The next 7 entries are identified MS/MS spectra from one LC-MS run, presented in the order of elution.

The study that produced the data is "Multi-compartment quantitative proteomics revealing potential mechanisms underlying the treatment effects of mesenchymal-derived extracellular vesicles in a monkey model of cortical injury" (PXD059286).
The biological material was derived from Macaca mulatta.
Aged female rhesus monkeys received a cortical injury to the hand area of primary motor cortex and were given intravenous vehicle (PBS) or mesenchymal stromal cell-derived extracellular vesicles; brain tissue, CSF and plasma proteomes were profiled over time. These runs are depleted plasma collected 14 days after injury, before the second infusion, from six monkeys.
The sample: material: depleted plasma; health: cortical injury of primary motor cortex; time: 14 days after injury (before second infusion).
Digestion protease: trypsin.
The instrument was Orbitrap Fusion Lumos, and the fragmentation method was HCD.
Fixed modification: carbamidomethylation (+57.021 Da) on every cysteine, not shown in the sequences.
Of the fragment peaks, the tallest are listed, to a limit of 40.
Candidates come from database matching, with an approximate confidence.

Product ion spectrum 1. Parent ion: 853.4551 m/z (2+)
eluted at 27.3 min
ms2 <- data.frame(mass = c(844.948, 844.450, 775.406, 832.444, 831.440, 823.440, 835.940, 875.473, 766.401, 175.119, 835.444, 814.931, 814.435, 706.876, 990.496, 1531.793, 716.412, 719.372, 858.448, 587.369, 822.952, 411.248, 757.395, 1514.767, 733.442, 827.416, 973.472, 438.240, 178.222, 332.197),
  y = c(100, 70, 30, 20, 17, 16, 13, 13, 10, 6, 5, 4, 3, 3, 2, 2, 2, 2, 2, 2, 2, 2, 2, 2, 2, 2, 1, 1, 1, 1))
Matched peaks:
  175.12 y1 +R
  411.25 y3 +VH
  875.47 y8
  438.24 y8++
  990.50 y9 +D
  332.20 b3 +FAL
  587.37 b5 +VR
  716.41 b6 +E
  831.44 b7 +D
  1531.79 b14
  766.40 b14++
  858.45 y8-NH3
  973.47 y9-NH3
  1514.77 b14-NH3
  757.40 b14-H2O++
  844.45 parent-H2O++
  844.95 parent-NH3++
Likeliest peptide: FALVREDGGGHRVHR
How sure: 90%
Not ruled out: none
Monoisotopic mass: 1704.8921 Da; Backbone bonds with an ion: 6 of 14

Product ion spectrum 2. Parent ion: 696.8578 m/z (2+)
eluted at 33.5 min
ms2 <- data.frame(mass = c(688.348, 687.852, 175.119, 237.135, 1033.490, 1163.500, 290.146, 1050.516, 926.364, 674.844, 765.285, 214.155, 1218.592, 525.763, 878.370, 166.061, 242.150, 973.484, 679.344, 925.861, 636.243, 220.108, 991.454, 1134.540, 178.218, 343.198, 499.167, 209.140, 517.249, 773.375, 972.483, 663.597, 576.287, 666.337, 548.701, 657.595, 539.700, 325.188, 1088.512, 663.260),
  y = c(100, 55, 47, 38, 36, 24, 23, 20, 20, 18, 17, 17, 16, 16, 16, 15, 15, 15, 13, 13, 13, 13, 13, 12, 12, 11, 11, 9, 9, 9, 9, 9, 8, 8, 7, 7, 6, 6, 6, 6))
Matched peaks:
  175.12 y1 +R
  1050.52 y8
  525.76 y8++
  576.29 y9++ +T
  242.15 b2 +QL
  343.20 b3 +T
  1218.59 b10
  773.38 y6-NH3
  1033.49 y8-NH3
  517.25 y8-NH3++
  1134.54 y9-NH3
  325.19 b3-H2O
  214.16 a2
  687.85 parent-H2O++
  688.35 parent-NH3++
Likeliest peptide: QLTPYAQRMER
How sure: 90%
Not ruled out: none
Monoisotopic mass: 1391.6980 Da; Backbone bonds with an ion: 3 of 10

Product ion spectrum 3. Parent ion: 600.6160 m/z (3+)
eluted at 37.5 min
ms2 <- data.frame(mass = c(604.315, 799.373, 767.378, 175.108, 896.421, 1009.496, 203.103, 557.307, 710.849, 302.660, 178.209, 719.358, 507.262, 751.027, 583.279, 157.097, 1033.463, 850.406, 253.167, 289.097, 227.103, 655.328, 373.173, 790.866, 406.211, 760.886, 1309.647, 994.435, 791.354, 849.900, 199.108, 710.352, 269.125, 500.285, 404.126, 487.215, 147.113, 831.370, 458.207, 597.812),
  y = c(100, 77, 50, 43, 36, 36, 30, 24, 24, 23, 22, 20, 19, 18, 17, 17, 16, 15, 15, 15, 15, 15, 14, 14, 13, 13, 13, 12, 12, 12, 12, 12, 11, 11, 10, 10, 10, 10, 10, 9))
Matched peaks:
  147.11 y1 +K
  406.21 y3 +CV
  507.26 y4 +T
  604.32 y5 +P
  302.66 y5++
  767.38 y6 +Y
  896.42 y7 +E
  1009.50 y8 +L
  597.81 y10++ +GK
  1309.65 y11 +D
  655.33 y11++
  719.36 y12++ +Q
  799.37 y13++ +C
  849.90 y14++ +T
  203.10 b2 +TT
  1033.46 b9
  710.35 y12-H2O++
  710.85 y12-NH3++
  790.87 y13-NH3++
  175.11 a2
  199.11 internal PT
  289.10 internal CQ
  404.13 internal CQD
  458.21 internal PTCV
  850.41 y14++ iso1
Likeliest peptide: TTCQDGKLEYPTCVK
How sure: 99%
Not ruled out: none
Monoisotopic mass: 1798.8230 Da; Backbone bonds with an ion: 12 of 14

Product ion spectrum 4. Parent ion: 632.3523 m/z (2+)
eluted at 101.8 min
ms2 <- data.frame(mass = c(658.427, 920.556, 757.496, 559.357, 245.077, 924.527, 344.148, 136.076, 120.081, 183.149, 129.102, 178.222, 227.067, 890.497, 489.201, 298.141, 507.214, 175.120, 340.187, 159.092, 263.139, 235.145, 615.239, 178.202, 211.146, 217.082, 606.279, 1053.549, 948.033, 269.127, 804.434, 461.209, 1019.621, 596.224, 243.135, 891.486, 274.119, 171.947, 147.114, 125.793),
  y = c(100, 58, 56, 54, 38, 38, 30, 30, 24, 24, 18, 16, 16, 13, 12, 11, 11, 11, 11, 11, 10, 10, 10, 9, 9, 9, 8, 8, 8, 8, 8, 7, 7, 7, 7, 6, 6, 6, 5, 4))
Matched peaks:
  175.12 y1 +R
  559.36 y5
  658.43 y6 +V
  757.50 y7 +V
  920.56 y8 +Y
  1019.62 y9 +V
  245.08 b2 +ED
  344.15 b3 +V
  507.21 b4 +Y
  606.28 b5 +V
  227.07 b2-H2O
  489.20 b4-H2O
  217.08 a2
  235.15 internal VY-CO
  263.14 internal VY
  136.08 imm(Y)
Likeliest peptide: EDVYVVGTILR
How sure: 99%
Not ruled out: none
Monoisotopic mass: 1262.6871 Da; Backbone bonds with an ion: 6 of 10

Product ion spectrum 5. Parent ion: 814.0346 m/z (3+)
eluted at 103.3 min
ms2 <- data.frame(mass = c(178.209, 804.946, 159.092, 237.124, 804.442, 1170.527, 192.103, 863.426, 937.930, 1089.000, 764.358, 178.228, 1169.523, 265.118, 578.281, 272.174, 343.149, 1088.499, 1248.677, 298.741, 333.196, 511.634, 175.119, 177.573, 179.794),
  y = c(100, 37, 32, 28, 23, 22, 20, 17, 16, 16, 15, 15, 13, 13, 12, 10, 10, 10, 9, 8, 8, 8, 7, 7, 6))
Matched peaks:
  333.20 y2 +WK
  578.28 y4 +MN
  764.36 y5 +W
  863.43 y6 +V
  937.93 y16++
  1088.50 y18++ +WD
  265.12 b2 +YT
  237.12 a2
  159.09 imm(W)
  1089.00 y18++ iso1
Likeliest peptide: YTWDMAKHGTDDGVVWMNWK
How sure: 90%
Not ruled out: none
Monoisotopic mass: 2439.0776 Da; Backbone bonds with an ion: 6 of 19

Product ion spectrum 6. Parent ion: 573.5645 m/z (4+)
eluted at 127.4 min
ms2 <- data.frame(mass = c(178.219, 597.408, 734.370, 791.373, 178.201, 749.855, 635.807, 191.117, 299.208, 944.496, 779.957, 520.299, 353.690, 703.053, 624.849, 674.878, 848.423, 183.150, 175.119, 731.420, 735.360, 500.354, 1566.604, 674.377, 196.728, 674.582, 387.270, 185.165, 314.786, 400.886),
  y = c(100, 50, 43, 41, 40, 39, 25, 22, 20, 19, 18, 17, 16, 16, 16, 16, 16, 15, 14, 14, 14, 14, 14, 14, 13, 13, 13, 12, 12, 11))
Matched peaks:
  175.12 y1 +R
  387.27 y3 +VL
  500.35 y4 +L
  597.41 y5 +P
  299.21 y5++
  624.85 y11++
  674.38 y12++ +V
  703.05 y18+++
  734.37 b6
  944.50 b8 +PL
  791.37 b14++
  674.88 y12++ iso1
Likeliest peptide: ALMRDFPLVDGHNDLPLVLR
How sure: 90%
Not ruled out: none
Monoisotopic mass: 2290.2256 Da; Backbone bonds with an ion: 9 of 19; From protein: Dipeptidase (EGK_12917, A0A8J8XBJ6)

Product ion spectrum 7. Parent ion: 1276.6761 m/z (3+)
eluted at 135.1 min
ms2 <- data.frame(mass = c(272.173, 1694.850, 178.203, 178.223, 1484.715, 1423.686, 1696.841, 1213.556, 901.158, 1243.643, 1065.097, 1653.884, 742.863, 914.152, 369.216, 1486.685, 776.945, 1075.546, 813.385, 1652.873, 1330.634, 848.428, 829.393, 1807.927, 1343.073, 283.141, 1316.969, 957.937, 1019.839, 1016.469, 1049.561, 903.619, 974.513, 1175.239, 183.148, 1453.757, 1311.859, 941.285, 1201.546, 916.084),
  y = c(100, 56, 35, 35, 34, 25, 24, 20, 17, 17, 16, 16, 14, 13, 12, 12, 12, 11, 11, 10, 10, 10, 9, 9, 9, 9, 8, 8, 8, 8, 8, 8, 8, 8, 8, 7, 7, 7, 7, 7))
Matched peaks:
  272.17 y2 +PR
  1016.47 y8
  1330.63 y11 +QSV
  1484.72 y13 +PG
  742.86 y13++
  1694.85 y15 +PL
  1807.93 y16 +L
  974.51 b9
  1075.55 b10 +T
  1243.64 b12 +PA
  1453.76 b14 +PI
  1652.87 b16 +QA
  283.14 internal PGQ
  369.22 internal PSAI
  1653.88 b16 iso1
Likeliest peptide: IKEATMTAQTPAPIQAPSAILPLPGQSVEQLCVDPR
How sure: 90%
Not ruled out: none
Monoisotopic mass: 3826.9961 Da; Backbone bonds with an ion: 11 of 35